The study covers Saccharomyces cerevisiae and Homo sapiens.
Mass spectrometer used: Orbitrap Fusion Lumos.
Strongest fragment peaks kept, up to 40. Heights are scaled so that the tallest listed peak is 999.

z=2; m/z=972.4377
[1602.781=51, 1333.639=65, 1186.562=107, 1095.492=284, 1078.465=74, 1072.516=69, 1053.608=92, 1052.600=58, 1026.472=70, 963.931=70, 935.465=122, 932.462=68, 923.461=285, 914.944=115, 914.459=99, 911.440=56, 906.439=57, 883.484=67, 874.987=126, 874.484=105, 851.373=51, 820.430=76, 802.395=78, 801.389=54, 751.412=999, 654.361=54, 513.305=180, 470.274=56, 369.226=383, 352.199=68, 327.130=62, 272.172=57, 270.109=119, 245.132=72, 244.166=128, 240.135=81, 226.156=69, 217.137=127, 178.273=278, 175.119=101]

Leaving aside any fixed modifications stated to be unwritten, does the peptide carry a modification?
Yes. The peptide carries the following: phosphorylation on S10.

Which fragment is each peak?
{"y1": 175.119, "y2": 272.172, "y3": 369.226, "y4": 470.274, "y6": 654.361, "y7": 751.412, "b2": 245.132, "b8": 911.440, "b9": 1026.472, "y3-NH3": 352.199, "y8-H3PO4": 820.430, "y9-H3PO4": 935.465, "y10-H3PO4": 1072.516, "y11-H3PO4": 1186.562, "y15-H3PO4 2+": 801.389, "b10-H3PO4": 1095.492, "a2": 217.137, "prec-NH3 2+": 963.931}

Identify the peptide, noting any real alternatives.
MITNSLNHDS[Phospho]PPSTPPR, very strong, 99%

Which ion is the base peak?
The peak at m/z 751.412 comes from y7, that is, the last 7 residues (PPSTPPR), charge 1+.

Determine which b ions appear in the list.
b2, b8 and b9.